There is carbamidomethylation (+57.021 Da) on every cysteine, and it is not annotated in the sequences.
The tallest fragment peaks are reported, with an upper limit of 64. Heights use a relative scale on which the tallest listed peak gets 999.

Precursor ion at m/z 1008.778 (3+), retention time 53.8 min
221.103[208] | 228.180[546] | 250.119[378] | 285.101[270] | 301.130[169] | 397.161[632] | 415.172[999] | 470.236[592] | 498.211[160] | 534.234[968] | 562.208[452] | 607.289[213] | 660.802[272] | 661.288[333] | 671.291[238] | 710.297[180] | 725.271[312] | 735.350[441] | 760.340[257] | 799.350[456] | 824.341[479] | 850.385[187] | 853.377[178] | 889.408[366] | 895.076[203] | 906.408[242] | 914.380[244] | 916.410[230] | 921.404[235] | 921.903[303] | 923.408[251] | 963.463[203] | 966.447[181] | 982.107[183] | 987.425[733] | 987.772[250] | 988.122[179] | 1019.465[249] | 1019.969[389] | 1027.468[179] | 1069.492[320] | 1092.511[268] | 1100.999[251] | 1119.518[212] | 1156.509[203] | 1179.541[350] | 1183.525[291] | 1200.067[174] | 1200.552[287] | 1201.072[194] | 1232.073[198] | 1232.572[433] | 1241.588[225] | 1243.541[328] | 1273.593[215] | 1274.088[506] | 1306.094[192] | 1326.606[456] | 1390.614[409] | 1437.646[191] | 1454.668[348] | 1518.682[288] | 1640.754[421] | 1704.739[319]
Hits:
1. NYHM(ox)YVYPVHWQFSELDQHPM(ox)DR (confidence 99%)
Modifications: oxidation on M4 and oxidation on M21 | Elemental formula: C137H186N36O39S2 | Calculated mass: 3023.3119 Da | Cleavages seen: 17 of 22 | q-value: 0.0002 | From protein: SPARC-like protein 1 (SPARCL1, Q14515) | Measured neutral mass: 3023.312 Da
Marked peaks: {"y4": 534.234, "y5": 671.291, "y6": 799.350, "y7": 914.380, "y8": 1027.468, "y9": 1156.509, "y10": 1243.541, "y11": 1390.614, "y12": 1518.682, "y13": 1704.739, "y14^2": 921.404, "y16^2": 1019.465, "y17^2": 1100.999, "y19^2": 1232.073, "y21^3": 916.410, "b3": 415.172, "b4": 562.208, "b5": 725.271, "b6": 824.341, "b9": 1183.525, "b10^2": 660.802, "y4-CH4SO": 470.236, "y6-CH4SO": 735.350, "y7-CH4SO": 850.385, "y8-CH4SO": 963.463, "y9-CH4SO": 1092.511, "y10-CH4SO": 1179.541, "y11-CH4SO": 1326.606, "y12-CH4SO": 1454.668, "y13-CH4SO": 1640.754, "y14-CH4SO^2": 889.408, "y19-CH4SO^2": 1200.067, "b3-H2O": 397.161, "b4-CH4SO": 498.211, "b6-CH4SO": 760.340, "b7-CH4SO": 923.408, "a2": 250.119, "internal-HM(ox)": 285.101, "internal-YH": 301.130, "y14^2 M+1": 921.903, "y16^2 M+1": 1019.969, "y19^2 M+1": 1232.572}

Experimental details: Organism of origin: Homo sapiens. Cleaved with trypsin. How were the ions fragmented? By HCD.